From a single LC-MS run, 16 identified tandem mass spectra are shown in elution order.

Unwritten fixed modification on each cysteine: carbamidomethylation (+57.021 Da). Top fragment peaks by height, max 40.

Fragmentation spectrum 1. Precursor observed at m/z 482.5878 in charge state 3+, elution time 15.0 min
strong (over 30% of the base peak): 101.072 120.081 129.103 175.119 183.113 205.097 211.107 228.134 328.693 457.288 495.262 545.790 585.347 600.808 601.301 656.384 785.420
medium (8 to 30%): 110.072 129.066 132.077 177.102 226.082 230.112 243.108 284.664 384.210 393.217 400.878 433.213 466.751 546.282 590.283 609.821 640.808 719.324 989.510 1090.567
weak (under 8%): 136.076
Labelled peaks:
175.119: y1 +R
457.288: y4 +GPK
585.347: y5 +Q
656.384: y6 +A
328.693: y6^2
785.420: y7 +E
393.217: y7^2
466.751: y8^2 +F
989.510: y9 +G
495.262: y9^2
1090.567: y10 +T
545.790: y10^2
609.821: y11^2 +Q
228.134: b2 +LN
284.664: y5-NH3^2
384.210: y7-H2O^2
600.808: y11-H2O^2
601.301: y11-NH3^2
211.107: b2-NH3
177.102: int GF-CO
205.097: int GF
230.112: int QT
243.108: int NQ
101.072: Q immonium
120.081: F immonium
Leading candidate: LNQTGFEAQGPKR
Estimated probability: 0.99
Bond coverage: 9 of 12; Neutral mass: 1444.742 Da

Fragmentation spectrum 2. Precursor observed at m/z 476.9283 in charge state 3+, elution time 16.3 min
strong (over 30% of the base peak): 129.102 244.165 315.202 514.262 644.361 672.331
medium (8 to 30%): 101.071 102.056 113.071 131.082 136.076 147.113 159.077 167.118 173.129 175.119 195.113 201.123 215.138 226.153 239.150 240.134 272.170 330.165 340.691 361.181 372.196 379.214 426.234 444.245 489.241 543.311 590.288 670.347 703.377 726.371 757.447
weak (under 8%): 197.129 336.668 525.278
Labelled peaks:
147.113: y1 +K
244.165: y2 +P
315.202: y3 +A
444.245: y4 +E
543.311: y5 +V
644.361: y6 +T
757.447: y7 +I
159.077: b2 +AS
672.331: b6
336.668: b6^2
129.102: y1-H2O
226.153: y2-H2O
426.234: y4-H2O
525.278: b5-H2O
131.082: a2
173.129: int TV-CO
197.129: int IT-H2O
201.123: int TV
215.138: int IT
330.165: int TVE
514.262: int QKQE
101.071: Q immonium
102.056: E immonium
Leading candidate: ASQKQEITVEAPK
Estimated probability: 0.99
Bond coverage: 8 of 12; Neutral mass: 1427.763 Da

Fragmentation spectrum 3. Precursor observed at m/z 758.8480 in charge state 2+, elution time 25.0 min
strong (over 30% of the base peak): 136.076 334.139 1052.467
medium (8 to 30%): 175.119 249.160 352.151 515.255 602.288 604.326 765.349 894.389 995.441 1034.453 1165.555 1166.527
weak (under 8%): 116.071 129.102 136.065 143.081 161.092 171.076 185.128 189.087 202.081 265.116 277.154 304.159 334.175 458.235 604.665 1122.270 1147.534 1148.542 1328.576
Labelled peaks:
175.119: y1 +R
458.235: y4 +PAD
515.255: y5 +G
602.288: y6 +S
765.349: y7 +Y
894.389: y8 +E
995.441: y9 +T
1052.467: y10 +G
1165.555: y11 +L
189.087: b2 +ST
352.151: b3 +Y
1034.453: y10-H2O
1147.534: y11-H2O
171.076: b2-H2O
334.139: b3-H2O
161.092: a2
249.160: int YL-CO
265.116: int TY
277.154: int YL
334.175: int YLG
136.076: Y immonium
1148.542: y11-H2O iso1
Leading candidate: STYLGTEYSGPADR
Estimated probability: 0.99
Bond coverage: 10 of 13; Neutral mass: 1515.681 Da

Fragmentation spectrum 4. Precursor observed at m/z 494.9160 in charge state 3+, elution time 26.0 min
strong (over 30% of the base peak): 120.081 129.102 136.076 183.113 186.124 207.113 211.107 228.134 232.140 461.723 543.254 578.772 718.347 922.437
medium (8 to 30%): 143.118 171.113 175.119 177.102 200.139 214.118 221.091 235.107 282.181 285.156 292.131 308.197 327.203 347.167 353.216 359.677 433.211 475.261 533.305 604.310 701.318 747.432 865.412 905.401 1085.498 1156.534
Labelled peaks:
175.119: y1 +R
232.140: y2 +G
347.167: y3 +D
475.261: y4 +K
604.310: y5 +E
718.347: y6 +N
359.677: y6^2
865.412: y7 +F
433.211: y7^2
922.437: y8 +G
461.723: y8^2
1085.498: y9 +Y
543.254: y9^2
1156.534: y10 +A
578.772: y10^2
228.134: b2 +LN
327.203: b3 +V
701.318: y6-NH3
211.107: b2-NH3
200.139: a2
143.118: int VA-CO
171.113: int VA
186.124: int NV-CO
207.113: int AY-CO
214.118: int NV
221.091: int YG
235.107: int AY
285.156: int NVA
292.131: int AYG
120.081: F immonium
136.076: Y immonium
Leading candidate: LNVAYGFNEKDGR
Estimated probability: 0.99
Bond coverage: 11 of 12; Neutral mass: 1481.726 Da

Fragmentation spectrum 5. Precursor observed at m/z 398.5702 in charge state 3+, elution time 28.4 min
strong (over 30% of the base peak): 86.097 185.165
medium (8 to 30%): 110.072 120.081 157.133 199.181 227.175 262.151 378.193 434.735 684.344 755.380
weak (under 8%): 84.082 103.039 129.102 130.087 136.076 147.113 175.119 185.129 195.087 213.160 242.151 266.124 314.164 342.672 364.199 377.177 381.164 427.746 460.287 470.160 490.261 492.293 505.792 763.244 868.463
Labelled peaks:
175.119: y1 +R
262.151: y2 +S
377.177: y3 +D
490.261: y4 +I
314.164: y5^2 +H
684.344: y6 +G
342.672: y6^2
755.380: y7 +A
378.193: y7^2
868.463: y8 +I
434.735: y8^2
213.160: b2 +VI
185.165: a2
157.133: int IA-CO
185.129: int IA
195.087: int GH
199.181: int II-CO
227.175: int II
242.151: int IAG
266.124: int AGH
86.097: L/I immonium
110.072: H immonium
Leading candidate: VIIIAGHIDSR
Estimated probability: 0.99
Bond coverage: 9 of 10; Neutral mass: 1192.689 Da

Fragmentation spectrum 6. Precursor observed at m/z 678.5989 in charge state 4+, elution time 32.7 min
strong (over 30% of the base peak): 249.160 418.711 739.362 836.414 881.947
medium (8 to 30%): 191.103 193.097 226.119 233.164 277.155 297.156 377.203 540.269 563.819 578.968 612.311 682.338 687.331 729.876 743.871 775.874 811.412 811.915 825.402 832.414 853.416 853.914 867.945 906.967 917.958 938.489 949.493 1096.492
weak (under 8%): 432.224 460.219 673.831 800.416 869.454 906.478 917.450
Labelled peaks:
377.203: y3 +TEK
540.269: y4 +Y
682.338: y6 +AA
739.362: y7 +G
836.414: y8 +P
418.711: y8^2
949.493: y9 +L
277.155: b2 +IY
775.874: b15^2
825.402: b16^2 +V
881.947: b17^2 +I
938.489: b18^2 +L
673.831: b13-H2O^2
249.160: a2
226.119: int PGA
297.156: int PGAA
460.219: int PGAAY
Leading candidate: IYLGTHGDNGAHKADVILPGAAYTEK
Estimated probability: 0.90
Bond coverage: 9 of 25; Neutral mass: 2710.366 Da

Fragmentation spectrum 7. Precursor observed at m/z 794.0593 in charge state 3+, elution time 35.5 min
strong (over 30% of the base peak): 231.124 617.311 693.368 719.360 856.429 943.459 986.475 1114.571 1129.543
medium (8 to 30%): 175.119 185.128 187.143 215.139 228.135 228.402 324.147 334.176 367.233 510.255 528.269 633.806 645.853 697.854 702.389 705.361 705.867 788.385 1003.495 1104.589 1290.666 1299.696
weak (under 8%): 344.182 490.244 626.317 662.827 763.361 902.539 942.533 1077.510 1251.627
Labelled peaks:
175.119: y1 +R
693.368: y7
856.429: y8 +Y
943.459: y9 +S
1129.543: y10 +W
633.806: y11^2 +H
697.854: y12^2 +K
228.135: b2 +LN
986.475: b8
1114.571: b9 +K
1251.627: b10 +H
626.317: b10^2
719.360: b11^2 +W
617.311: b10-H2O^2
788.385: prec-NH3^3
324.147: int HW
334.176: int SFV
Leading candidate: LNMNLREDKHWSYGAGSFVR
Estimated probability: 0.90
Bond coverage: 8 of 19; Neutral mass: 2379.156 Da

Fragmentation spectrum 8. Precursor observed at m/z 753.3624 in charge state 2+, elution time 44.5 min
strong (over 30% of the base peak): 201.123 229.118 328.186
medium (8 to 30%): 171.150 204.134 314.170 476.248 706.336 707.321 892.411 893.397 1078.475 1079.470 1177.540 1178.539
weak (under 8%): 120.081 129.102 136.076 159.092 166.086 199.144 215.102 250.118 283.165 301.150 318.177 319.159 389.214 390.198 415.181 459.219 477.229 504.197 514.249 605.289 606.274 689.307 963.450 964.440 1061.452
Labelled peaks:
204.134: y2 +GK
318.177: y3 +N
389.214: y4 +A
476.248: y5 +S
605.289: y6 +E
706.336: y7 +T
892.411: y8 +W
963.450: y9 +A
1078.475: y10 +D
1177.540: y11 +V
229.118: b2 +DL
328.186: b3 +V
129.102: y1-H2O
301.150: y3-NH3
459.219: y5-NH3
689.307: y7-NH3
1061.452: y10-NH3
201.123: a2
171.150: int VV-CO
199.144: int VV
215.102: int VD
314.170: int VVD
159.092: W immonium
1079.470: y10 iso1
1178.539: y11 iso1
Leading candidate: DLVVDAWTESANGK at M+1
Estimated probability: 0.90
Bond coverage: 11 of 13; Neutral mass: 1504.710 Da (M+1 peak)

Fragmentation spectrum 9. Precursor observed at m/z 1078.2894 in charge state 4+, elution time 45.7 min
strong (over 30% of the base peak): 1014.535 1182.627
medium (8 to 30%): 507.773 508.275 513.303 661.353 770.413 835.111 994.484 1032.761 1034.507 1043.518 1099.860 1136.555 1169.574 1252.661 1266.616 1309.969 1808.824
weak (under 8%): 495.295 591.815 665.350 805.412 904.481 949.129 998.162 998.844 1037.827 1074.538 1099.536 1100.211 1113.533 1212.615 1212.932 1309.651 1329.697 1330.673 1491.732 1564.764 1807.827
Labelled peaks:
770.413: y7
1014.535: y9 +PF
507.773: y9^2
1182.627: y11 +PA
591.815: y11^2
1329.697: y12 +F
665.350: y12^2
835.111: y23^3
998.162: y28^3
1266.616: y35^3
1309.651: y36^3 +E
513.303: b5
805.412: b7 +YE
904.481: b8 +V
1807.827: b17
994.484: b28^3
1564.764: b29^2 +F
1043.518: b29^3
1099.536: b31^3 +PA
1074.538: y20-NH3^2
495.295: b5-H2O
508.275: y9^2 iso1
1808.824: b17 iso1
Leading candidate: AIAKEYEVADIDSETGDPIKRPATSADHFPAPFPNEIAAR
Estimated probability: 0.90
Bond coverage: 10 of 39; Neutral mass: 4309.128 Da

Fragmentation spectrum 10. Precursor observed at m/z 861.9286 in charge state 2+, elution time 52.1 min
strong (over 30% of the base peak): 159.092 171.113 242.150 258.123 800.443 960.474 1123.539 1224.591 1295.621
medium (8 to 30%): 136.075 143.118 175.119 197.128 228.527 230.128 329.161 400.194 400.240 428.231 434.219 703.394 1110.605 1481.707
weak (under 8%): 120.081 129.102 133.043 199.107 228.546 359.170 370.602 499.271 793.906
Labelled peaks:
175.119: y1 +R
434.219: y4 +GMA
703.394: y7 +GVI
800.443: y8 +P
960.474: y9 +C
1123.539: y10 +Y
1224.591: y11 +T
1295.621: y12 +A
1481.707: y13 +W
171.113: b2 +VA
242.150: b3 +A
428.231: b4 +W
499.271: b5 +A
143.118: a2
230.128: int AW-CO
258.123: int AW
329.161: int AAW
359.170: int WAT
133.043: C(cam) immonium
136.075: Y immonium
159.092: W immonium
Leading candidate: VAAWATYCPGVIGMAR
Estimated probability: 0.99
Bond coverage: 10 of 15; Neutral mass: 1721.843 Da

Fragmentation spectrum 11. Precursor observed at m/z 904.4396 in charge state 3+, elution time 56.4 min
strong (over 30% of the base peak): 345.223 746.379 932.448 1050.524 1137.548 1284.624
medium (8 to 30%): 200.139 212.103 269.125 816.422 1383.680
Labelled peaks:
345.223: y3 +GLR
816.422: y7
1050.524: y9 +SF
1137.548: y10 +S
1284.624: y11 +F
1383.680: y12 +V
746.379: b6
932.448: b8 +AD
212.103: int PN
269.125: int PNG
Leading candidate: KDQFQVADPNGQVFSSFDNEIGLR
Estimated probability: 0.90
Bond coverage: 8 of 23; Neutral mass: 2710.297 Da

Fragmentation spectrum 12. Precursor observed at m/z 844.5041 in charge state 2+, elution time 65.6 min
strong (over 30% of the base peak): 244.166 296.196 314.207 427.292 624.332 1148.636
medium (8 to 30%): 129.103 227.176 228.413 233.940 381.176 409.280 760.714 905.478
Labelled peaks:
244.166: y2 +PK
624.332: y6
1148.636: y12
314.207: b3 +LSL
427.292: b4 +L
129.103: y1-H2O
296.196: b3-H2O
409.280: b4-H2O
227.176: int LL
381.176: int PAPD
Leading candidate: LSLLLPVVAGTPAPDPK
Estimated probability: 0.90
Bond coverage: 5 of 16; Neutral mass: 1686.994 Da

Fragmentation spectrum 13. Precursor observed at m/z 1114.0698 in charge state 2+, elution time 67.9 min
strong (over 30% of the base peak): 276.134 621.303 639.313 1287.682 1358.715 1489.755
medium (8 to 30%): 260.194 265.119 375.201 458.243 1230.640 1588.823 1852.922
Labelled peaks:
260.194: y2 +LK
1230.640: y12
1287.682: y13 +G
1358.715: y14 +A
1489.755: y15 +M
1588.823: y16 +V
1852.922: y18 +TY
276.134: b3 +AGF
375.201: b4 +V
639.313: b6 +TY
458.243: b5-H2O
621.303: b6-H2O
265.119: int TY
Leading candidate: AGFVTYVMAGDPDAATTLSVLK
Estimated probability: 0.90
Bond coverage: 8 of 21; Neutral mass: 2226.125 Da

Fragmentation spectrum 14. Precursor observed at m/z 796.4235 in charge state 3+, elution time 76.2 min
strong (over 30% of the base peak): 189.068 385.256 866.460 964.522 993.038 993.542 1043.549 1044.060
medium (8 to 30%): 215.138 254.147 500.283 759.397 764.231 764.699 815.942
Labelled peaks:
385.256: y3 +LPR
500.283: y4 +D
759.397: y12^2
815.942: y13^2 +I
866.460: y14^2 +T
964.522: y16^2 +PV
993.038: y17^2 +G
1043.549: y18^2 +T
189.068: b2 +GM
215.138: int LT
993.542: y17^2 iso1
Leading candidate: GMLTGPVTILNWSFVRDDLPR
Estimated probability: 0.90
Bond coverage: 9 of 20; Neutral mass: 2386.249 Da

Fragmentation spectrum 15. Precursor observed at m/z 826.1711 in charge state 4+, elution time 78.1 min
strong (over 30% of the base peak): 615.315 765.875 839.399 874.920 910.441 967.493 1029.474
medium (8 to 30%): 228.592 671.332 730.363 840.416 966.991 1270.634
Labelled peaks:
615.315: y10^2
730.363: y12^2 +TE
765.875: y13^2 +A
839.399: y14^2 +F
874.920: y15^2 +A
910.441: y16^2 +A
966.991: y17^2 +L
1029.474: b9
1270.634: b11 +LQ
671.332: y11-NH3^2
Leading candidate: TRPEDLSTELQVLAAFATEPGWRPEAFNR
Estimated probability: 0.90
Bond coverage: 9 of 28; Neutral mass: 3300.655 Da

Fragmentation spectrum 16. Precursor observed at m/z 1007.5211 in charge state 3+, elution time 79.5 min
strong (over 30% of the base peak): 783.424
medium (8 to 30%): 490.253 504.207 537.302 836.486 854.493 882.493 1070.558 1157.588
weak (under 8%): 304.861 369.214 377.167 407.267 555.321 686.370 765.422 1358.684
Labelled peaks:
377.167: y3 +DDK
490.253: y4 +I
686.370: y6 +PV
783.424: y7 +P
882.493: y8 +V
1070.558: y10 +GM
1157.588: y11 +S
369.214: b4
555.321: b6 +SV
854.493: b9 +VTV
765.422: y7-H2O
537.302: b6-H2O
836.486: b9-H2O
407.267: int PPVI
504.207: int PAGYD
Leading candidate: SPIASVVTVPAGYDMIYVSGMVPPVIDDK
Estimated probability: 0.90
Bond coverage: 10 of 28; Neutral mass: 3019.541 Da

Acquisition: The biological material was derived from Caulobacter vibrioides. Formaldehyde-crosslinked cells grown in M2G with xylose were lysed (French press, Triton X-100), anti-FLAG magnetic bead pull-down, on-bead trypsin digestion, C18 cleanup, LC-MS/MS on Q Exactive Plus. Sample details: strain: NA1000 derivative; material: cells; extract: anti-FLAG co-immunoprecipitation after formaldehyde crosslinking. The protease used was trypsin. MS instrument: Q Exactive Plus | fragmentation: HCD.